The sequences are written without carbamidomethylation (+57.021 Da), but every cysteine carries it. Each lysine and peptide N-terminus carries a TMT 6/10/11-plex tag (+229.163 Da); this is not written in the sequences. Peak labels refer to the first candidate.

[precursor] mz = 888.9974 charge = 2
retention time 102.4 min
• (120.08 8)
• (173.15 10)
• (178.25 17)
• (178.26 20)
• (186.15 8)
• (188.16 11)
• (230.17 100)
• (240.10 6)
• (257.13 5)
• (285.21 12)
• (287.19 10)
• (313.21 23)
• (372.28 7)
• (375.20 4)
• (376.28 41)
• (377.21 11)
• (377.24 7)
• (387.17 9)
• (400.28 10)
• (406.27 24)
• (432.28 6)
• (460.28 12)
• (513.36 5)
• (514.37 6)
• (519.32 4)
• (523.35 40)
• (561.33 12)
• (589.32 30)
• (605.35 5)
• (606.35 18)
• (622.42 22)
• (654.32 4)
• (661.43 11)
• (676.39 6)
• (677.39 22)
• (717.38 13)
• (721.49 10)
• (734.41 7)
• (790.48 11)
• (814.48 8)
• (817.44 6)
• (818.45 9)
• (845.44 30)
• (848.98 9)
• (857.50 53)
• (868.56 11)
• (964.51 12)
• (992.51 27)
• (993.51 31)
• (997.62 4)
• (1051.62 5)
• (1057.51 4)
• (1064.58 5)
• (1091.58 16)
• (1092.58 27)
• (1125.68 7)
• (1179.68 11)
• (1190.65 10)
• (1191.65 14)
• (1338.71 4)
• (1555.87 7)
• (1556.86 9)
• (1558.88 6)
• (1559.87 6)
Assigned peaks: 230.17 [whole tag], 376.28 [y1], 523.35 [y2], 993.51 [b6-CH4SO+i], 589.32 [b3-CH4SO], 845.44 [b5-CH4SO], 992.51 [b6-CH4SO], 622.42 [y3], 1091.58 [b7-CH4SO], 1191.65 [b8-CH4SO+i], 717.38 [b4-CH4SO], 460.28 [b2-CH4SO], 377.21 [b1], 868.56 [y5], 1190.65 [b8-CH4SO], 721.49 [y4], 120.08 [imm F]
Sequence: M[Oxidation]FEQQFVVFK (confidence 99%)
Molecular formula: C79[13C]8H131N15[15N]2O20S
Calculated monoisotopic mass: 1775.9686 Da
Bonds covered: 6 of 9
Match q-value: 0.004
Protein: Transcriptional regulator, LysR family (Dhaf_0263, B8G0R2)
Species: Desulfitobacterium hafniense
Measured neutral mass: 1775.980 Da
Stretches of unproven order: F2-Q5

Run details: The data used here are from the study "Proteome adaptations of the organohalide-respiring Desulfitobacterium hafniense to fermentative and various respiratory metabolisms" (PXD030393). The sample material stems from Desulfitobacterium hafniense DCB-2. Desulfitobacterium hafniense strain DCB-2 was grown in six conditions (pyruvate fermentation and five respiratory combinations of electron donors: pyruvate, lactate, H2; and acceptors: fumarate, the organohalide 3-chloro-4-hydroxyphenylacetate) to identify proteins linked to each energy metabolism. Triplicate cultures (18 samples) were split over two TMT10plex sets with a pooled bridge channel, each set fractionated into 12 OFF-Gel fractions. Cell pellets sonicated, SDS-solubilised, FASP digestion with Lys-C/trypsin, TMT10plex labelling, pooled, OFF-Gel fractionation into 12 fractions; nano RP C18 LC on Orbitrap Fusion Lumos, top-speed DDA with HCD. The sample: strain: DCB-2; material: cells; extract: OFF-Gel peptide fraction; fraction: 07. Digestion enzyme: trypsin. The fragmentation method was HCD, and the measurements were made on Orbitrap Fusion Lumos.